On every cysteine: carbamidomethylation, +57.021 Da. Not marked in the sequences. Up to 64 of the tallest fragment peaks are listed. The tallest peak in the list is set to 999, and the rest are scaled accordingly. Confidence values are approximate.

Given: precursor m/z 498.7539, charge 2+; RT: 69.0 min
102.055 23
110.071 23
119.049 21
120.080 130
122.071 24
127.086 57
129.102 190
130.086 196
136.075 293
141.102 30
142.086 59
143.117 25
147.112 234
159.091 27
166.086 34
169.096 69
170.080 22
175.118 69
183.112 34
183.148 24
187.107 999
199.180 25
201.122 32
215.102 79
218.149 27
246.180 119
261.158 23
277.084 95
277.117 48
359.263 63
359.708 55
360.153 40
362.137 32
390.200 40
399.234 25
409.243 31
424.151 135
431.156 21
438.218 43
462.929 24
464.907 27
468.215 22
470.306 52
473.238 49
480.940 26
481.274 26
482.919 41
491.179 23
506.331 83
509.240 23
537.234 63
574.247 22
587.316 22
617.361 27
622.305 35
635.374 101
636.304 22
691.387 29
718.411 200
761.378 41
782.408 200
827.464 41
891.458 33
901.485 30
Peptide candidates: {"DVM[+15.9949]EFLVK": "very likely"}
Modified residues: oxidation on M3
Calculated monoisotopic mass: 995.4998 Da
Error: -6.5 ppm
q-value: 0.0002
Stretches of unproven order: D1-V2
Fragment assignments:
102.055 Imm-E
120.080 Imm-F
129.102 y1-H2O
130.086 y1-NH3
147.112 y1
187.107 a2
215.102 b2
246.180 y2
261.158 int. FL
277.084 int. M[+15.9949]E
277.117 int. EF
359.263 y3
362.137 b3
390.200 int. EFL
424.151 int. M[+15.9949]EF
491.179 b4
506.331 y4
537.234 int. M[+15.9949]EFL
574.247 b5-CH4SO
617.361 y5-H2O
635.374 y5
718.411 y6-CH4SO
782.408 y6

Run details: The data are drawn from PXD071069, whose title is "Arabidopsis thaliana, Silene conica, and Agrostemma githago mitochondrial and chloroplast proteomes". Sample conditions: organism: Arabidopsis thaliana; strain: Col-0; material: purified chloroplasts from rosette leaves; time: about 9 weeks after sowing; medium: potting mix, short day (10 h light); extract: PreOmics iST lysis, S-trap tryptic digest. The digestion used trypsin. The mass spectrometer used was Q Exactive HF, with HCD as the fragmentation method.